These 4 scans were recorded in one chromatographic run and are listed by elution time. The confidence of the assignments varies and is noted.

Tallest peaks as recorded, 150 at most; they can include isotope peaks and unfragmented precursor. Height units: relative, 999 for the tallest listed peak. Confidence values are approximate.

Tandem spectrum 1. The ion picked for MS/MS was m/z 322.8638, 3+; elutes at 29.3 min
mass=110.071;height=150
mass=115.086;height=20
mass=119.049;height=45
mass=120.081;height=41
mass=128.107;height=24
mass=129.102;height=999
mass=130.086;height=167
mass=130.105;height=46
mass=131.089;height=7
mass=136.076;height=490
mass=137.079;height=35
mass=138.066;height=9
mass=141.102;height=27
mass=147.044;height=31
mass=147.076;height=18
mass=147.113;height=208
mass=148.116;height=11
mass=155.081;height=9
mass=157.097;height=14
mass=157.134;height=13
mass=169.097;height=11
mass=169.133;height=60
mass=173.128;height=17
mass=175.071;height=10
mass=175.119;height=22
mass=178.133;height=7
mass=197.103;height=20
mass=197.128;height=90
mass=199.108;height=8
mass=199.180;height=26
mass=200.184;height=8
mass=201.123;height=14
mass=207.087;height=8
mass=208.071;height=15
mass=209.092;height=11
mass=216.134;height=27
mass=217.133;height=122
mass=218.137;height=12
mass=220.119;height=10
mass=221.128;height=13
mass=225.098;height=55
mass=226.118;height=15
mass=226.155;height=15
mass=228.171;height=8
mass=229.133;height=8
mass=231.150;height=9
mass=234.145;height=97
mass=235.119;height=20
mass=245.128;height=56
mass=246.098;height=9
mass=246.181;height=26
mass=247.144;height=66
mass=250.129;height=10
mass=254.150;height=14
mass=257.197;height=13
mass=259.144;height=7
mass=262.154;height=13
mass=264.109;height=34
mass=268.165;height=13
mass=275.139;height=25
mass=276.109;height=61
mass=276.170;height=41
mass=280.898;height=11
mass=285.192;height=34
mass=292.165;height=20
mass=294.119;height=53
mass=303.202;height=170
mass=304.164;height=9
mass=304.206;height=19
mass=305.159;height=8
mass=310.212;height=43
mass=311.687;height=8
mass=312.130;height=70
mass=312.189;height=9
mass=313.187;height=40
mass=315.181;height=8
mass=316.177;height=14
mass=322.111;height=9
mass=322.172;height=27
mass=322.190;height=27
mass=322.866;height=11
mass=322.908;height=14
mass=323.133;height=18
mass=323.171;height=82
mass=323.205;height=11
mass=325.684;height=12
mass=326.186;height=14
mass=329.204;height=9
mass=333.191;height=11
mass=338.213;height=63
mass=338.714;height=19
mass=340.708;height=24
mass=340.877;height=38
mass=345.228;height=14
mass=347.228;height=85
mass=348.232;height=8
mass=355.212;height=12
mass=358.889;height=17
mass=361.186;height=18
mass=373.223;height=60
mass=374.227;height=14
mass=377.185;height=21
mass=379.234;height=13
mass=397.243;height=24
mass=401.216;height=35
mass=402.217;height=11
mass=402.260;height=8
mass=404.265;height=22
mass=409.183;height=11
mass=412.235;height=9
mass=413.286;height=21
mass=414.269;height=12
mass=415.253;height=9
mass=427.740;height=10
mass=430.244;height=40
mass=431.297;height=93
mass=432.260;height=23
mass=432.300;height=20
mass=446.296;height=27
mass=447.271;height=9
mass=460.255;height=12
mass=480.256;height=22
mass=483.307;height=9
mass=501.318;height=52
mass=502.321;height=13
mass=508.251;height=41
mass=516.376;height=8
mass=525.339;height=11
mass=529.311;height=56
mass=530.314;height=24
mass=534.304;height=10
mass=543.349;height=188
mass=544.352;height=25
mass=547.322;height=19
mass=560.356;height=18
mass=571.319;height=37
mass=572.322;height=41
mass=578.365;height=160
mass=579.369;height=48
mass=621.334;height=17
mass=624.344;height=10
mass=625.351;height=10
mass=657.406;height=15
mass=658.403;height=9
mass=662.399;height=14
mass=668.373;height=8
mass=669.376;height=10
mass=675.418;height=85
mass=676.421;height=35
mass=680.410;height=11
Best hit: YKPFKGVK
Probability correct: 0.99
Modified residues: none; Share of listed intensity explained: 52%; Bond coverage: 7 of 7; Measured neutral mass: 965.570 Da
Peak identities:
120.081 immonium F
129.102 y(1)-H2O
130.086 y(1)-NH3
130.105 y(1)-H2O M+1
131.089 y(1)-NH3 M+1
136.076 immonium Y
137.079 immonium Y M+1
147.113 y(1)
148.116 y(1) M+1
228.171 y(2)-H2O
246.181 y(2)
275.139 b(2)-NH3
285.192 y(3)-H2O
292.165 b(2)
303.202 y(3)
304.206 y(3) M+1
322.866 precursor+++
333.191 internal FKG
338.213 y(6)++
338.714 y(6)++ M+1
373.223 internal KPF
374.227 internal KPF M+1
402.260 y(7)++
413.286 y(4)-H2O
414.269 y(4)-NH3
430.244 internal PFKG
431.297 y(4)
432.260 internal FKGV
432.300 y(4) M+1
501.318 internal KPFK
502.321 internal KPFK M+1
529.311 internal PFKGV
530.314 internal PFKGV M+1
578.365 y(5)
579.369 y(5) M+1
675.418 y(6)
676.421 y(6) M+1
Another precursor seems to contribute: LSSHPVLSK [z=3] - b(2) 201.123, y(2) 234.145, y(3) 347.228, y(4) 446.296, y(5) 543.349, b(6) 621.334, y(6) 680.410

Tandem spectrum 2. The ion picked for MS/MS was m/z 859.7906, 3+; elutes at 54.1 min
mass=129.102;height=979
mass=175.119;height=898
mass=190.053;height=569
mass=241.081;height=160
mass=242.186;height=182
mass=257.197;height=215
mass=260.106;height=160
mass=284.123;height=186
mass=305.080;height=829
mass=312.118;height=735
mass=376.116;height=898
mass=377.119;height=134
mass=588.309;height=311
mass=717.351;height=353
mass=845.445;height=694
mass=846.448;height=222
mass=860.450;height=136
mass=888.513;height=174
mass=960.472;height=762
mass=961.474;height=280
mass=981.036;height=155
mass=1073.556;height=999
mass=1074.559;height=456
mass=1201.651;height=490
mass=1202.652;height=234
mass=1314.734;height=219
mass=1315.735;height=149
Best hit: (ac)-M(ox)DAIKKKMQMLKLDKENAIDR
Probability correct: 0.50
Next best: (ac)-M(ox)DAIKKKMQMLKLDKENALDR 0.50
Measured neutral mass: 2576.350 Da
Peak identities (first sequence):
175.119 y(1)
190.053 b(1)
241.081 b(2)-CH4SO
242.186 internal IK
257.197 internal KK
260.106 internal MQ
305.080 b(2)
312.118 b(3)-CH4SO
376.116 b(3)
377.119 b(3) M+1
588.309 y(5)
717.351 y(6)
845.445 y(7)
846.448 y(7) M+1
960.472 y(8)
961.474 y(8) M+1
981.036 y(16)++
1073.556 y(9)
1074.559 y(9) M+1
1201.651 y(10)
1202.652 y(10) M+1
1314.734 y(11)
1315.735 y(11) M+1

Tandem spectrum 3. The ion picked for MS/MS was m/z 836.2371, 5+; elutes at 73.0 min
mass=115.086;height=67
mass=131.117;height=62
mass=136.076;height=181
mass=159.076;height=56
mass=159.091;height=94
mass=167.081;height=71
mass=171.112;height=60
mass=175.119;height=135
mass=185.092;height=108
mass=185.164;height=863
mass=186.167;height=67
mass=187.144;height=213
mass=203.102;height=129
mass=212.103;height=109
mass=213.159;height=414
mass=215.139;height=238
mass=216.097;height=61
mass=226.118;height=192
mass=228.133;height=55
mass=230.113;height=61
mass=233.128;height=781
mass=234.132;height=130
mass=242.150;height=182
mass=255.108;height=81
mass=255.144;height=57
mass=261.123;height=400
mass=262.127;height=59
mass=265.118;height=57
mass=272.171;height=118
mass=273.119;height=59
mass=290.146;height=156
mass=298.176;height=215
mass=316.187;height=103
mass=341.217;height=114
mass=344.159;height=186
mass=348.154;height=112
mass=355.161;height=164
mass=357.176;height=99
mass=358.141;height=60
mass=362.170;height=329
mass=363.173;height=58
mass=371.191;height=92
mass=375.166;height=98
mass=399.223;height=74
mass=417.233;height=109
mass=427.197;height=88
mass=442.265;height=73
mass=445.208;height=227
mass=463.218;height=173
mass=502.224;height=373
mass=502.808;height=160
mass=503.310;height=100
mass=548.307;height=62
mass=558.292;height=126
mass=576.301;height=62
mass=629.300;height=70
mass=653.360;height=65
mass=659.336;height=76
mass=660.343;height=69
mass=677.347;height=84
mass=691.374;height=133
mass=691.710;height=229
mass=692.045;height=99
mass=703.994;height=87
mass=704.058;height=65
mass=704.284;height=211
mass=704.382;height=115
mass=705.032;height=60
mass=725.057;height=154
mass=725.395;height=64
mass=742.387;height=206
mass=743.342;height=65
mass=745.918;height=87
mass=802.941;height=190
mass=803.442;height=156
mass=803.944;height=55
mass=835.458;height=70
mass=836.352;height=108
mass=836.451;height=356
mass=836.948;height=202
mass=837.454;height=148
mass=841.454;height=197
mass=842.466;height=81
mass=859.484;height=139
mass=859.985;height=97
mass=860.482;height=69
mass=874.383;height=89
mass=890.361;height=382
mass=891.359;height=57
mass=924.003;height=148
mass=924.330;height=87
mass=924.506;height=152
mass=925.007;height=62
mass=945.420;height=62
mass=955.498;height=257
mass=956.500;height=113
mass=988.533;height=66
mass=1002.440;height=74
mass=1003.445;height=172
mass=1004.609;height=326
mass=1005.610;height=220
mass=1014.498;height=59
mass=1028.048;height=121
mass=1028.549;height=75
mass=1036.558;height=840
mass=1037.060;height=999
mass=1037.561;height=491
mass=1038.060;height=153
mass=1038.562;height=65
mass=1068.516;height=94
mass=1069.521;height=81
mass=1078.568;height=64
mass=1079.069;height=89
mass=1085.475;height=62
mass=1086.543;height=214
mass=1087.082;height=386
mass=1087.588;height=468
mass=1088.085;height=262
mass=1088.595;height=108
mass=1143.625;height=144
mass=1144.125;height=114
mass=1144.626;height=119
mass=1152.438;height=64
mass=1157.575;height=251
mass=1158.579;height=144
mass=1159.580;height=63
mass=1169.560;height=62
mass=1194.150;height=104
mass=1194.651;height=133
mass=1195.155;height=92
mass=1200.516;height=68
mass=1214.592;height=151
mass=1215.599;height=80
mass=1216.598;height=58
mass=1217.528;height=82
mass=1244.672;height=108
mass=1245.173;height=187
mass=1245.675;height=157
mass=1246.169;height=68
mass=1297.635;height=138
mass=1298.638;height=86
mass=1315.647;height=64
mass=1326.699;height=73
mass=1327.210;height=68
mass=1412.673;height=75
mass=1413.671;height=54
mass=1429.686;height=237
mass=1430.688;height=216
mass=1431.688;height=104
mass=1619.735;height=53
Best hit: IVQTYHVNMAGTNPYTTITPQEINGKWDHVRQLVPR
Probability correct: 0.99
Modified residues: none; Share of listed intensity explained: 76%; Bond coverage: 24 of 35; Measured neutral mass: 4176.149 Da
Peak identities:
136.076 immonium Y
159.076 internal GT
159.091 immonium W
175.119 y(1)
185.092 internal TT-H2O
185.164 a(2)
186.167 a(2) M+1
187.144 internal TI-CO
203.102 internal TT
212.103 internal NP
213.159 b(2)
215.139 internal TI
216.097 internal TN
226.118 internal PQ
228.133 internal VQ
230.113 internal QT
233.128 internal PY-CO
234.132 internal PY-CO M+1
255.108 internal GTN-H2O
255.144 y(2)-NH3
261.123 internal PY
262.127 internal PY M+1
265.118 internal TY
272.171 y(2)
273.119 internal GTN
298.176 internal TTI-H2O
316.187 internal TTI
341.217 b(3)
344.159 internal PYT-H2O
355.161 internal PQE
357.176 internal EIN
362.170 internal PYT
363.173 internal PYT M+1
375.166 internal NPY
417.233 internal TTIT
442.265 b(4)
463.218 internal PYTT
502.808 y(8)++
503.310 y(8)++ M+1
576.301 internal PYTTI
653.360 y(10)++
677.347 internal PYTTIT
691.374 y(17)+++
691.710 y(17)+++ M+1
692.045 y(17)+++ M+2
725.057 y(18)+++
725.395 y(18)+++ M+1
742.387 b(6)
745.918 y(12)++
802.941 y(13)++
803.442 y(13)++ M+1
803.944 y(13)++ M+2
841.454 b(7)
859.484 y(14)++
859.985 y(14)++ M+1
860.482 y(14)++ M+2
924.003 y(15)++
924.506 y(15)++ M+1
925.007 y(15)++ M+2
955.498 b(8)
956.500 b(8) M+1
1004.609 y(8)
1005.610 y(8) M+1
1028.048 y(17)-NH3++
1028.549 y(17)-NH3++ M+1
1036.558 y(17)++
1037.060 y(17)++ M+1
1037.561 y(17)++ M+2
1038.060 y(17)++ M+3
1078.568 y(18)-NH3++
1079.069 y(18)-NH3++ M+1
1086.543 b(9)
1087.082 y(18)++
1087.588 y(18)++ M+1
1088.085 y(18)++ M+2
1088.595 y(18)++ M+3
1143.625 y(19)++
1144.125 y(19)++ M+1
1144.626 y(19)++ M+2
1157.575 b(10)
1158.579 b(10) M+1
1159.580 b(10) M+2
1194.150 y(20)++
1194.651 y(20)++ M+1
1195.155 y(20)++ M+2
1214.592 b(11)
1215.599 b(11) M+1
1216.598 b(11) M+2
1244.672 y(21)++
1245.173 y(21)++ M+1
1245.675 y(21)++ M+2
1246.169 y(21)++ M+3
1297.635 b(12)-H2O
1298.638 b(12)-H2O M+1
1315.647 b(12)
1429.686 b(13)
1430.688 b(13) M+1
1431.688 b(13) M+2
Another precursor seems to contribute: LQEVPHEGPMC(cam)DLLWSDPDDR [z=3] - b(2) 242.150, y(2) 290.146, b(3) 371.191, y(4) 502.224, y(6) 704.284, y(7) 890.361, y(8) 1003.445

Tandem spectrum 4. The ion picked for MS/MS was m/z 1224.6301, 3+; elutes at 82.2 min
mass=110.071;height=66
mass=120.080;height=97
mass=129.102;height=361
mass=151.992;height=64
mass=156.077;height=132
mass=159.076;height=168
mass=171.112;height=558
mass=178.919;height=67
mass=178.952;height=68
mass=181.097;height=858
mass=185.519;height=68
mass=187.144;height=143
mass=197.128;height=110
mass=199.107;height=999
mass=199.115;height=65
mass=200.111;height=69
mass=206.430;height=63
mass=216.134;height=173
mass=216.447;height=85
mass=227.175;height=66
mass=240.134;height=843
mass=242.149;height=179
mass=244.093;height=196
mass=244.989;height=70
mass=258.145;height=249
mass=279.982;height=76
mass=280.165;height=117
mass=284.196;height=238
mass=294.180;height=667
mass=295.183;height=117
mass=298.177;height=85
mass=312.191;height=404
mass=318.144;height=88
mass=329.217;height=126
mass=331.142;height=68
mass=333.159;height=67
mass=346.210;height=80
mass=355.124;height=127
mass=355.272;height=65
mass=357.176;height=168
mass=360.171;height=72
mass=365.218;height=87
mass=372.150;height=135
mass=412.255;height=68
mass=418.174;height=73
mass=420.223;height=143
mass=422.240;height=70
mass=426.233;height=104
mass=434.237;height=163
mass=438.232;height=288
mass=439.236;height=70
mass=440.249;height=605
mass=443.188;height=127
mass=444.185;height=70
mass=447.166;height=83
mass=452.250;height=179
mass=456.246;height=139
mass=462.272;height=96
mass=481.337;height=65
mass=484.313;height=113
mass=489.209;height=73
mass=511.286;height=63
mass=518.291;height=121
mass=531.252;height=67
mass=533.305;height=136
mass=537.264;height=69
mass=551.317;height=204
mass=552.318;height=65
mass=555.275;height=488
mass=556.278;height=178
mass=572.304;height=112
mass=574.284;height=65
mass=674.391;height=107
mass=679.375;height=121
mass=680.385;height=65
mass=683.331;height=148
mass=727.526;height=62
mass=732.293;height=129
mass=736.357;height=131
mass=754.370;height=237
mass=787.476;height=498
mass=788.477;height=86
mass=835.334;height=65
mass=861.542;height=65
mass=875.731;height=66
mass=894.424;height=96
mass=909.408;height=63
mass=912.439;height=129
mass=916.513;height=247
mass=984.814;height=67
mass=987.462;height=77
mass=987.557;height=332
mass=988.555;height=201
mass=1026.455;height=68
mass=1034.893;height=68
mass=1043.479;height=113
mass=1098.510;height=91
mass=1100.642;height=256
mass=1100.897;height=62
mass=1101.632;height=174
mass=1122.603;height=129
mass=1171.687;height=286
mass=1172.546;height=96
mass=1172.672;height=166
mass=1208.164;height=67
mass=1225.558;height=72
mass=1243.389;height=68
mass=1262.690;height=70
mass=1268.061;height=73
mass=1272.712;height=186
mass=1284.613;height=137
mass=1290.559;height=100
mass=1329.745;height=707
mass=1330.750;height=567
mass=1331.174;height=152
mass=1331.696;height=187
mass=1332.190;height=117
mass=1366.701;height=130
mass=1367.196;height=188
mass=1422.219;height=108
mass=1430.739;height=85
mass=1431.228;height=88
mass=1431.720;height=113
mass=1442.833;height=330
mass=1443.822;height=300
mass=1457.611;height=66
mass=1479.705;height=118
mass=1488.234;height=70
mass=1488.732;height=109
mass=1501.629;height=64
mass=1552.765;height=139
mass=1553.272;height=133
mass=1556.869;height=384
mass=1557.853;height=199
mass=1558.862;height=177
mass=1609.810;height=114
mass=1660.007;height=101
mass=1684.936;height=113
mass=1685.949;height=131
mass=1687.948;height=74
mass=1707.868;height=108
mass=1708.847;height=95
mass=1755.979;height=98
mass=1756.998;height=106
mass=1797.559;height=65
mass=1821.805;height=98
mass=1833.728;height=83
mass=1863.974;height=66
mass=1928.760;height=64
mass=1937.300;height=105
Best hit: ASVPTIQDQASAMQLSQC(cam)AKNLGTALAELRTAAQK
Probability correct: 0.99
Modified residues: carbamidomethylation on C18; Share of listed intensity explained: 50%; Bond coverage: 22 of 34; Measured neutral mass: 3670.868 Da
Peak identities:
129.102 y(1)-H2O
159.076 b(2)
240.134 b(3)-H2O
258.145 b(3)
280.165 internal VPT-H2O
294.180 internal PTI-H2O
295.183 internal PTI-H2O M+1
298.177 internal VPT
312.191 internal PTI
331.142 internal AMQ
346.210 y(3)
357.176 internal IQD
360.171 internal C(cam)AK
372.150 internal QDQ
418.174 internal SAMQ
438.232 b(5)-H2O
439.236 b(5)-H2O M+1
440.249 internal PTIQ
443.188 internal QDQA
447.166 internal SQC(cam)A
456.246 b(5)
489.209 internal LSQC(cam)
518.291 y(5)
551.317 b(6)-H2O
552.318 b(6)-H2O M+1
555.275 internal PTIQD
556.278 internal PTIQD M+1
674.391 y(6)
679.375 b(7)-H2O
683.331 internal PTIQDQ
787.476 y(7)
788.477 y(7) M+1
916.513 y(8)
987.557 y(9)
988.555 y(9) M+1
1100.642 y(10)
1122.603 y(21)++
1171.687 y(11)
1272.712 y(12)
1329.745 y(13)
1330.750 y(13) M+1
1331.174 y(25)++
1366.701 y(26)++
1367.196 y(26)++ M+1
1422.219 y(27)-NH3++
1430.739 y(27)++
1442.833 y(14)
1488.234 y(28)++
1488.732 y(28)++ M+1
1556.869 y(15)
1684.936 y(16)
1685.949 y(16) M+1
1707.868 y(32)++
1755.979 y(17)

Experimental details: Sample organism: Homo sapiens. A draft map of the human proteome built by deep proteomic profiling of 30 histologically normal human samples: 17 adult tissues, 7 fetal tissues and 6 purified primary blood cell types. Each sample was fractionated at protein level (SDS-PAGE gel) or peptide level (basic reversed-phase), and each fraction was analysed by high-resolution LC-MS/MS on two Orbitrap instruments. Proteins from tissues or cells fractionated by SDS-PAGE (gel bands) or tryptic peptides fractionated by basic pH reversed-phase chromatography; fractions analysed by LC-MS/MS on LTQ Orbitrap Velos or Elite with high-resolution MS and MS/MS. Sample details: clinical group: histologically normal; time: adult; material: rectum; extract: basic reversed-phase peptide fractionation; method: basic reversed-phase fractionation, LTQ Orbitrap Elite; fraction: 07. The protease here was trypsin. Fragmentation used: HCD.